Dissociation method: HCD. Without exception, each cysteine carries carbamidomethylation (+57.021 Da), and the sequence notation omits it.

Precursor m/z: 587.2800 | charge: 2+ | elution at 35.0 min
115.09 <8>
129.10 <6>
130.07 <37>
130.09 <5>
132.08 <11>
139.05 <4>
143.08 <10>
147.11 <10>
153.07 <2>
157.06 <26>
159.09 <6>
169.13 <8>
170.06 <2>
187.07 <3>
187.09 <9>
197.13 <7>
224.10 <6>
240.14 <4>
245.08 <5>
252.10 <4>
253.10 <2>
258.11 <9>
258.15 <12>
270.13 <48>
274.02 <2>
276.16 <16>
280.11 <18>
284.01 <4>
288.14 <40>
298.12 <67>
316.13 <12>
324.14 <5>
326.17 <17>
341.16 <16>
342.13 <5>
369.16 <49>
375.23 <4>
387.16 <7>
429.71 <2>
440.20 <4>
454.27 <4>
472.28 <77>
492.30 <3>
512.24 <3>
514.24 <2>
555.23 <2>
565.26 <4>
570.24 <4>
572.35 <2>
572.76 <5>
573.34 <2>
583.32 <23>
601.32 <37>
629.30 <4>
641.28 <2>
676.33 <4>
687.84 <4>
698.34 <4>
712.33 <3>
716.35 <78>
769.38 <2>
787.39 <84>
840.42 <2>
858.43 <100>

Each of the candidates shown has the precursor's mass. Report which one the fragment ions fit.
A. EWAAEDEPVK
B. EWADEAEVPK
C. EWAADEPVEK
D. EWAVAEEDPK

C. The b and y ion matches total 8 for A, 7 for B, 11 for C and 6 for D.

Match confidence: 99%
Peak identities: 147.11 [y1]; 276.16 [y2]; 375.23 [y3]; 472.28 [y4]; 601.32 [y5]; 716.35 [y6]; 787.39 [y7]; 858.43 [y8]; 429.71 [y8++]; 316.13 [b2]; 387.16 [b3]; 129.10 [y1-H2O]; 130.09 [y1-NH3]; 258.15 [y2-H2O]; 454.27 [y4-H2O]; 583.32 [y5-H2O]; 698.34 [y6-H2O]; 769.38 [y7-H2O]; 840.42 [y8-H2O]; 514.24 [y9-NH3++]; 298.12 [b2-H2O]; 369.16 [b3-H2O]; 440.20 [b4-H2O]; 555.23 [b5-H2O]; 288.14 [a2]; 115.09 [AA-CO internal]; 143.08 [AA internal]; 169.13 [PV-CO internal]; 187.07 [AD internal]; 197.13 [PV internal]; 245.08 [DE internal]; 258.11 [AAD internal]; 326.17 [EPV internal]; 342.13 [DEP internal]; 159.09 [imm. W]